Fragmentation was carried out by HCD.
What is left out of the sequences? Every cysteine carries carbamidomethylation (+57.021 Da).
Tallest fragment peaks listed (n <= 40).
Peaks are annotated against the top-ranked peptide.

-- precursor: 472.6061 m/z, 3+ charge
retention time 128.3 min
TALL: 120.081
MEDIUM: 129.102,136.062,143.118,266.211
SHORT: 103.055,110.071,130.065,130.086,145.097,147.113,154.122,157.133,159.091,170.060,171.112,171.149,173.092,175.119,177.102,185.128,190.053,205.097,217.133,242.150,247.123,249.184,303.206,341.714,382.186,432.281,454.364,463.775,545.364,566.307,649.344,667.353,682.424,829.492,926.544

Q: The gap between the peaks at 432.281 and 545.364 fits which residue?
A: The residue matching the gap of 113.083 is leucine or isoleucine (L/I), residue mass 113.084.

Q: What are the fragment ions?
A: {"y1": 147.113, "y4": 432.281, "y5": 545.364, "y6": 682.424, "y6++": 341.714, "y7": 829.492, "y8": 926.544, "y8++": 463.775, "b2": 205.097, "y1-H2O": 129.102, "y1-NH3": 130.086, "a2": 177.102, "internal-GI-CO": 143.118, "internal-AT-CO": 145.097, "internal-IA-CO": 157.133, "internal-GI": 171.112, "internal-AT": 173.092, "internal-IA": 185.128, "internal-GIA": 242.150, "internal-PFH": 382.186, "internal-PFHIA": 566.307, "internal-PFHIAT": 667.353, "H immonium": 110.071, "F immonium": 120.081}

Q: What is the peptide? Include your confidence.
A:
- FGIATPFHIATIK [0.99]

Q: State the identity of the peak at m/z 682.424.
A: The ion y6 gives the peak at m/z 682.424; it corresponds to the last 6 residues (HIATIK), charge 1+.